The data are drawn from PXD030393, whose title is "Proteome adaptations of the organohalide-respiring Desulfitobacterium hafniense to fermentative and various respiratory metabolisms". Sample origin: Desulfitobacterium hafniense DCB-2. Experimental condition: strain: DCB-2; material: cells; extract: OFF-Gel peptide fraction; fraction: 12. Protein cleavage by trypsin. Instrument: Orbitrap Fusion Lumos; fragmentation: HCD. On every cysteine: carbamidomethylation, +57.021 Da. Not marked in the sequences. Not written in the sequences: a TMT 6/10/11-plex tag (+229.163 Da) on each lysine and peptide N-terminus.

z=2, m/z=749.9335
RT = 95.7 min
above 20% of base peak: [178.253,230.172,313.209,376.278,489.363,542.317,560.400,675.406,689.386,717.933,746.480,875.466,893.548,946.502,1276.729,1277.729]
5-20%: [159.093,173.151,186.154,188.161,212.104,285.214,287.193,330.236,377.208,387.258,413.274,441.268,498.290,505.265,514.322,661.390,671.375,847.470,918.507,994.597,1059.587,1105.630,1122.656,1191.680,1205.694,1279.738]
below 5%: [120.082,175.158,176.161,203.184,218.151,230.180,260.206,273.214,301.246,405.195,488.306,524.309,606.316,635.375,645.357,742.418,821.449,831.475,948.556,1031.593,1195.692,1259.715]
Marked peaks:
376.28: y1
489.36: y2
560.40: y3
746.48: y4
893.55: y5
994.60: y6
1122.66: y7
377.21: b1
505.27: b2
606.32: b3
1105.63: y7-NH3
441.27: b2-CH4SO
542.32: b3-CH4SO
689.39: b4-CH4SO
875.47: b5-CH4SO
946.50: b6-CH4SO
1059.59: b7-CH4SO
717.93: precursor-CH4SO^2+
405.20: internal-FWA
120.08: imm. F
159.09: imm. W
230.17: intact tag
Candidates, best first:
- M[+15.9949]QTFWALK	0.99
Modifications: oxidation on M1 | Molecular formula: C65[13C]8H113N13[15N]2O16S | Monoisotopic mass: 1497.8420 Da | Error: +7.0 ppm | Intensity explained: 61% | Bonds covered: 7 of 7 | Species: Desulfitobacterium hafniense | Precursor neutral mass: 1497.852 Da | Order taken from the database: none